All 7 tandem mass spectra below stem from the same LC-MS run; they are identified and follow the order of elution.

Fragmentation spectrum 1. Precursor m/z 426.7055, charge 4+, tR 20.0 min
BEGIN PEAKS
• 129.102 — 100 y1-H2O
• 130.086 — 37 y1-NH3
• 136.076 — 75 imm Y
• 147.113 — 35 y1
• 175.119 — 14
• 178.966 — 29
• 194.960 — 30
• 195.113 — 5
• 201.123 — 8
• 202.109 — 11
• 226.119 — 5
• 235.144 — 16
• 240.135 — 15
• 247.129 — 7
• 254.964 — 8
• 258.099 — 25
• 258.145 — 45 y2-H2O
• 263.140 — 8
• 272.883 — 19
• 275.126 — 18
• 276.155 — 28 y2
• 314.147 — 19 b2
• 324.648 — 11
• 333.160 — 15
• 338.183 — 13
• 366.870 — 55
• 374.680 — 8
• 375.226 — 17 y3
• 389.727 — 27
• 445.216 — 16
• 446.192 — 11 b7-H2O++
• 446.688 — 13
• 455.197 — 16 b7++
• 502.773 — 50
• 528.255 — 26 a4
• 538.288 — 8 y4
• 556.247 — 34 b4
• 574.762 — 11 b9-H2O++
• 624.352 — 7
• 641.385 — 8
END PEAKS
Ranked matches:
- [+42.0106]-RDNQHTDKEYVEK (very likely)
Formula: C71H110N22O27; Precursor mass error: +1.1 ppm; Protein: Small ribosomal subunit protein uS5 (rpsE, Q73PL5); Observed mass: 1702.793 Da; Order not fixed by the main ion series: R1-D2, N3-Q4, H5-D7, K8-E9

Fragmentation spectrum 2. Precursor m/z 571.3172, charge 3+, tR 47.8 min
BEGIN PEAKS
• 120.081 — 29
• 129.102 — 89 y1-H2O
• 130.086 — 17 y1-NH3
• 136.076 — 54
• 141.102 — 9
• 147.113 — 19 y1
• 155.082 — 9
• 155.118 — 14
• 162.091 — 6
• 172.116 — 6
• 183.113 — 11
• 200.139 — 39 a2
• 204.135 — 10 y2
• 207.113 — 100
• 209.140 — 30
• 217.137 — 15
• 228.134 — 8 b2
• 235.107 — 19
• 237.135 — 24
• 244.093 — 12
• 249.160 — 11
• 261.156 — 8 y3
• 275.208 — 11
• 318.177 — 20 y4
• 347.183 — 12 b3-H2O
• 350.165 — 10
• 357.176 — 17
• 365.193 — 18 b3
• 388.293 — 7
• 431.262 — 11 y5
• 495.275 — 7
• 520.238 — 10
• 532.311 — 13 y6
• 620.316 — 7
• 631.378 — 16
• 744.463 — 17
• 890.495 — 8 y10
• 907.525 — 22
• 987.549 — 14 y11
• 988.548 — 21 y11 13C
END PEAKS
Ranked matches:
- NIHVMKPGTSLTLGGGK selected as M+2 (near certain)
Formula: C74H128N22O22S; Protein: VWFA domain-containing protein (TDE_2694, Q73J82); Observed mass: 1710.930 Da (M+2 peak); Order not fixed by the main ion series: N1-I2, V4-K6, G8-L11

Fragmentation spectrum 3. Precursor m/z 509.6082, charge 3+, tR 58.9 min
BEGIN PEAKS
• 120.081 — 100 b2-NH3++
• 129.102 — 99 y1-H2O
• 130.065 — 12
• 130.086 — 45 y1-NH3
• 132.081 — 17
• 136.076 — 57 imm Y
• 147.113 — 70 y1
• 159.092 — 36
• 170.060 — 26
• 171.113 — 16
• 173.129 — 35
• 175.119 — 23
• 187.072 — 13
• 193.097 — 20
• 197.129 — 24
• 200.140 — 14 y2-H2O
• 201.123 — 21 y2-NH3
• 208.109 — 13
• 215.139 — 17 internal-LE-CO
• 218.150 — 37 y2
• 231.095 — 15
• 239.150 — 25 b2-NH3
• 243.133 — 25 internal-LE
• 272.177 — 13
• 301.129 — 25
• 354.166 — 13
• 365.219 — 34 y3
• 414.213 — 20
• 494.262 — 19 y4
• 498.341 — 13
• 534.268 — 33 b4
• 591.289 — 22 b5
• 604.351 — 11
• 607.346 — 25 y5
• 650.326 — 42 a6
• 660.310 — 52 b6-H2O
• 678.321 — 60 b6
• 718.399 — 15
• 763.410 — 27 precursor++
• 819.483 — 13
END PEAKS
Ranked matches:
- VRYDGSLQLEFAK selected as M+1 (near certain)
Formula: C69H108N18O21; Protein: Lipoprotein, putative (TDE_2540, Q73JX3); Observed mass: 1525.803 Da (M+1 peak); Order not fixed by the main ion series: V1-D4, L7-Q8

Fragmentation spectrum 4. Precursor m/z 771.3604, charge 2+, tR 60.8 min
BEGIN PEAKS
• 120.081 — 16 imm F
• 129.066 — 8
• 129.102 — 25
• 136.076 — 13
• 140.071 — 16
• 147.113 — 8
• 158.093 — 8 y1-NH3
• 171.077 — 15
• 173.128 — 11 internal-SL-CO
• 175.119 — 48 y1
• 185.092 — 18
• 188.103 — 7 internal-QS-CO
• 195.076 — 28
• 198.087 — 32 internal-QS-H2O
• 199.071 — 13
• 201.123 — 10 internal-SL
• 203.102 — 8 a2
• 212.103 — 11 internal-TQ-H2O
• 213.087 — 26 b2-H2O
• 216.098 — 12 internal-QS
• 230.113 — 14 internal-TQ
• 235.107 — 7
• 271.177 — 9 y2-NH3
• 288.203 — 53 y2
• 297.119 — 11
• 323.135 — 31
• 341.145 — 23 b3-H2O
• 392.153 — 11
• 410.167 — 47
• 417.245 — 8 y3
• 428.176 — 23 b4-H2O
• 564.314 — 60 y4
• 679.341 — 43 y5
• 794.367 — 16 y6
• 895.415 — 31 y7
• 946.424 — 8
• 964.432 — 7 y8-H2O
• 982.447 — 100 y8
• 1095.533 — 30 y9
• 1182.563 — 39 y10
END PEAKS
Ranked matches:
- ETQSLSTDDFELR selected as M+1 (near certain)
Formula: C64H101N17O27; Protein: ParB family protein (TDE_0606, Q73Q38); Observed mass: 1540.706 Da (M+1 peak); Order not fixed by the main ion series: E1-Q3

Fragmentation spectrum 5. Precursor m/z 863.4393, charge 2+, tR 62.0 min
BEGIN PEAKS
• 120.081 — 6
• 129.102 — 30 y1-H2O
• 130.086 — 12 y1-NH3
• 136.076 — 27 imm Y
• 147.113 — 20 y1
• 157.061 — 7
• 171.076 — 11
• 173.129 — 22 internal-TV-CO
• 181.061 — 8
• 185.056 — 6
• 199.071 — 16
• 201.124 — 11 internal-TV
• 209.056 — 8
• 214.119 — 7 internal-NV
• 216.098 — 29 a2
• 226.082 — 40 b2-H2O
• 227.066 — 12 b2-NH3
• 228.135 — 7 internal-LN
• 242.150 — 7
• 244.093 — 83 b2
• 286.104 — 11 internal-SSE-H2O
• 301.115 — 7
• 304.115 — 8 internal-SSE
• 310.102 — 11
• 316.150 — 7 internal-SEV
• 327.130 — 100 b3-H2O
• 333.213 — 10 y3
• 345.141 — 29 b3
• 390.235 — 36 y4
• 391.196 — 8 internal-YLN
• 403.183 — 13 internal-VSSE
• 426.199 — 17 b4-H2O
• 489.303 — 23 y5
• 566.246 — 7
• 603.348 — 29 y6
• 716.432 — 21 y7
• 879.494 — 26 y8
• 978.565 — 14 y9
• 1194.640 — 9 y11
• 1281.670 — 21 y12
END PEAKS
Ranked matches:
- NETVSSEVYLNVGSVK selected as M+1 (near certain)
Formula: C74H121N19O28; Protein: FecR protein domain-containing protein (TDE_1324, Q73N32); Observed mass: 1724.864 Da (M+1 peak); Order not fixed by the main ion series: N1-E2, S6-E7, S14-V15

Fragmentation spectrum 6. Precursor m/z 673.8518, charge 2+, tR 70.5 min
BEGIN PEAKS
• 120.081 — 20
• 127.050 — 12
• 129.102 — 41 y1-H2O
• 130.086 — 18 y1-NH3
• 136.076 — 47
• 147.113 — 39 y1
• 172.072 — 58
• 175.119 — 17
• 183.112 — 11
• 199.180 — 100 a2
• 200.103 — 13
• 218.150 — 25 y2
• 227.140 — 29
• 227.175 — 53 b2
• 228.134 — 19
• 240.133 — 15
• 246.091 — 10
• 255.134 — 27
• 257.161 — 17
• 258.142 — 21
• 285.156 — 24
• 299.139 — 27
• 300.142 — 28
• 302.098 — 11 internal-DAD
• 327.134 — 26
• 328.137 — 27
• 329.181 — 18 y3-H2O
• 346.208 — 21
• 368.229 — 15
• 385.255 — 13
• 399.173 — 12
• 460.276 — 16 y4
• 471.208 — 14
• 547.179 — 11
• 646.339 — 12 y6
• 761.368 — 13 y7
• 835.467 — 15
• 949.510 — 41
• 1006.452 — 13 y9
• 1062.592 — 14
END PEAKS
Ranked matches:
- LLINMDADIEAK selected as M+1 (very likely)
Formula: C58H100N14O20S; Protein: Ankyrin repeat protein (TDE_2693, Q73J83); Observed mass: 1345.689 Da (M+1 peak); Order not fixed by the main ion series: N4-M5, A7-D8, I9-E10

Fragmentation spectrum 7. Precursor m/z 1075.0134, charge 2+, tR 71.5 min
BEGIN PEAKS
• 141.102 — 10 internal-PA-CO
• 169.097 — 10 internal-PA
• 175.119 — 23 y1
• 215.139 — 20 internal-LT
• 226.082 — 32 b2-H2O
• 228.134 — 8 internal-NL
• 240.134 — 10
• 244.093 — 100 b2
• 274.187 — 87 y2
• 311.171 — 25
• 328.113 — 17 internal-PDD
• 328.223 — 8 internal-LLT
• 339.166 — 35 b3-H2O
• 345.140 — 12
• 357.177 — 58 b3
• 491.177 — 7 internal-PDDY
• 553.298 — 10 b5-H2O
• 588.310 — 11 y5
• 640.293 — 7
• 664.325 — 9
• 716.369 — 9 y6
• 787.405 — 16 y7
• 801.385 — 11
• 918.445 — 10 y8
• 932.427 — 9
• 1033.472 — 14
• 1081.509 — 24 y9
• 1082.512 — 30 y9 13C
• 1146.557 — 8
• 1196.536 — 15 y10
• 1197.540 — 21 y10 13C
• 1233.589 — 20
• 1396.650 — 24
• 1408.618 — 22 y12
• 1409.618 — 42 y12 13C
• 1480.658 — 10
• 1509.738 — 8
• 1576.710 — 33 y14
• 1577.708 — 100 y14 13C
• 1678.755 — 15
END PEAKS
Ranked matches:
- ENLLTPAPDDYMAQAQDVR selected as M+2 (near certain)
Formula: C91H143N25O33S; Protein: Uncharacterized protein (TDE_2734, Q73J42); Observed mass: 2148.012 Da (M+2 peak); Order not fixed by the main ion series: E1-N2, L4-T5, P6-A7, P8-D9, A15-D17

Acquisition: The sample analysed here came from Treponema denticola ATCC 35405. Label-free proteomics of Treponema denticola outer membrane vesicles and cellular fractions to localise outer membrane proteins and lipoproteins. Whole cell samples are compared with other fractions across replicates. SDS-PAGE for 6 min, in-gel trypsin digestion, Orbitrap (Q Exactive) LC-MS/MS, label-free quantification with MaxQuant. Conditions of this sample: strain: ATCC 35405. The digestion used trypsin. For these measurements the instrument was Q Exactive.